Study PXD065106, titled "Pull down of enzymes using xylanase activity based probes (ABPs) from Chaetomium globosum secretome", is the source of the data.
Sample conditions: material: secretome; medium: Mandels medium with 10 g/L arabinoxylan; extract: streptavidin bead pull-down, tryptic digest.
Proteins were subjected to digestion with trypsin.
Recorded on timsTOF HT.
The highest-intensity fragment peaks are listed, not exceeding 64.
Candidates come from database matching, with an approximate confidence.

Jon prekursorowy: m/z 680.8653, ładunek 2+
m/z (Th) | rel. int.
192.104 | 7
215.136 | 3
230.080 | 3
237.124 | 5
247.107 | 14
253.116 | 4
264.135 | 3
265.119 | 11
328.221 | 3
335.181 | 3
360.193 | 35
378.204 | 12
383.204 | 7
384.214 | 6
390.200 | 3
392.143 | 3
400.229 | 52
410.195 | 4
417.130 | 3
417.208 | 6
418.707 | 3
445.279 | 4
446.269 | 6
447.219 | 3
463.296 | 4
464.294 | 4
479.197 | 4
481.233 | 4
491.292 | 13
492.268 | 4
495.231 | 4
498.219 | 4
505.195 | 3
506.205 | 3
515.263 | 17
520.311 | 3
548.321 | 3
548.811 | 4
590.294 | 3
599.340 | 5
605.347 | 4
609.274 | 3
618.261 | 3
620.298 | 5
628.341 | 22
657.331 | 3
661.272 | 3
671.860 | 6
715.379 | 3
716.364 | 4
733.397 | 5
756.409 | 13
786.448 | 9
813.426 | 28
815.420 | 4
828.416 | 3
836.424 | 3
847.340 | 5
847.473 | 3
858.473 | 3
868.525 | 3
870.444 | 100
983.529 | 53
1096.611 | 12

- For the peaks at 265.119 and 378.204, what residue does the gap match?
  Observed 113.085, residue mass 113.084, matched to leucine or isoleucine (L/I).

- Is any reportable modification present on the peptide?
  No.

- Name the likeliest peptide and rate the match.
  YTIIGGQIDPQR (confidence 0.99)

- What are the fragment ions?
  237.124 a2 | 247.107 b2-H2O | 265.119 b2 | 360.193 b3-H2O | 378.204 b3 | 383.204 y3-NH3 | 400.229 y3 | 463.296 a4 | 491.292 b4 | 492.268 y9^2 | 515.263 y4 | 548.811 y10^2 | 599.340 y11^2 | 628.341 y5 | 671.860 parent-H2O^2 | 715.379 b7-H2O | 716.364 b7-NH3 | 733.397 b7 | 756.409 y6 | 813.426 y7 | 870.444 y8 | 983.529 y9 | 1096.611 y10

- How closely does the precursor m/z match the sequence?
  Theoretical m/z 680.8646; mass error +1.0 ppm.